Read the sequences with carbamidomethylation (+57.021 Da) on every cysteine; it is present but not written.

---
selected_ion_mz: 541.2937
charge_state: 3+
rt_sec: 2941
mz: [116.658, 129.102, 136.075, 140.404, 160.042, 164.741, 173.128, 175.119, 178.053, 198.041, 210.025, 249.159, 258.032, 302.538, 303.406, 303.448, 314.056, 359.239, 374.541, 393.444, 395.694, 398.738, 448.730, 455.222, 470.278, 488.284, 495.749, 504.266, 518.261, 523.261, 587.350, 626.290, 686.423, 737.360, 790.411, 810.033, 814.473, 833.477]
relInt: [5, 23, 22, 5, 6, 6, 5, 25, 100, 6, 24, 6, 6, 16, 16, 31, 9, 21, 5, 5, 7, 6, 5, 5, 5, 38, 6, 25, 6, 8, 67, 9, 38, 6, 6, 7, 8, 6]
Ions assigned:
y1 +R 175.119
y3 +AL 359.239
y4 +E 488.284
y5 +V 587.350
y6 +V 686.423
y7 +Q 814.473
b6 737.360
b9++ +AQV 518.261
y4-H2O 470.278
y7-H2O++ 398.738
b7-H2O++ 395.694
imm Y 136.075
ID: SSDRYKAQVVEALR 0.99
Mods: none
Formula: C69H116N22O23
Calculated mass: 1620.8584 Da
Mass error: +0.6 ppm
Matched intensity: 41%
Backbone bonds with an ion: 7 of 13
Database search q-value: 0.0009
From protein: Large ribosomal subunit protein uL16 (Dvir\GJ11194, B4MCB4)
Position in protein: 140-153
Species: Drosophila virilis
Measured neutral mass: 1620.859 Da
Residues the ladder does not order: S1-K6, A12-L13

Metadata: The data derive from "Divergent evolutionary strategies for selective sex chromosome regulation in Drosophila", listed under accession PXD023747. The sample was taken from Drosophila virilis. The study asks how the dosage compensation complex selects X-chromosome binding sites in Drosophila virilis compared with D. melanogaster. FLAG-tagged virilis MSL2 was affinity-purified and its interacting proteins identified by label-free mass spectrometry against FLAG-only control pull-downs, with 4 biological replicates each. Sample conditions: treatment: FLAG-only control pull-down; extract: anti-FLAG affinity purification, on-bead tryptic digest. The proteins underwent trypsin digestion. Acquisition details: instrument Q Exactive HF, fragmentation HCD.